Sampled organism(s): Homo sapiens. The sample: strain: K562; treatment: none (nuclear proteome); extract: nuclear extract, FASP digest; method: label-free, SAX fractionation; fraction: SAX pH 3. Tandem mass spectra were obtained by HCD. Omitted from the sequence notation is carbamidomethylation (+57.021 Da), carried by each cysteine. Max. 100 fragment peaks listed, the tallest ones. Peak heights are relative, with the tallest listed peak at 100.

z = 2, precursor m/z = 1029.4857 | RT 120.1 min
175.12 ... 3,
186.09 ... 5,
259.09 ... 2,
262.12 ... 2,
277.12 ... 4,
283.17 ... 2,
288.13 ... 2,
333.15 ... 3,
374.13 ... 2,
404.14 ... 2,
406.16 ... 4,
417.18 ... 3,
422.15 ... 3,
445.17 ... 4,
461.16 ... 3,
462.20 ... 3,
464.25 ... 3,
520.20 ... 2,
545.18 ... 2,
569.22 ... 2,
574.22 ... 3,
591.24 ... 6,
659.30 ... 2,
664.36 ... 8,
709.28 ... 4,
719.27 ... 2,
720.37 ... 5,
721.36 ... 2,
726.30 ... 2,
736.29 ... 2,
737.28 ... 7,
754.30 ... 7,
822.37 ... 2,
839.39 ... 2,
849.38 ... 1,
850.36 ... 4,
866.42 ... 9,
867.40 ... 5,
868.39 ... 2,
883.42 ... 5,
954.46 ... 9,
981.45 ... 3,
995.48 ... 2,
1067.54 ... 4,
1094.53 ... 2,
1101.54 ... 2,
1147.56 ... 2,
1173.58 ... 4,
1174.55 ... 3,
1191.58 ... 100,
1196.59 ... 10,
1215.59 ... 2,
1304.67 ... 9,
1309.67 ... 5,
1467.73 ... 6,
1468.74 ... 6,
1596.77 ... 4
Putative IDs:
* ANFEEYIPLDSDTVSTTR | confident
Calculated mass: 2056.9589 Da
Mass error: -1.0 ppm
Intensity explained: 74%
Bonds covered: 12 of 17
Protein's organism: Homo sapiens
Neutral mass: 2056.957 Da
Peak annotations: 1191.58 y11, 1304.67 y12, 866.42 y8, 664.36 y6, 754.30 b6, 737.28 b6-17, 1468.74 y13 isotope, 1467.73 y13, 591.24 b5, 186.09 b2, 850.36 b7-17, 406.16 int. FEE, 277.12 int. FE, 445.17 b4-17, 1173.58 y11-18, 1596.77 y14, 1174.55 b10-18, 464.25 y4, 333.15 b3, 981.45 y9, 422.15 int. EEY, 574.22 b5-17, 462.20 b4, 175.12 y1, 736.29 b6-18, 569.22 int. FEEY, 262.12 int. NF, 259.09 int. EE, 520.20 int. NFEE, 404.14 int. EEY-18, 726.30 a6, 1094.53 y10, 849.38 b7-18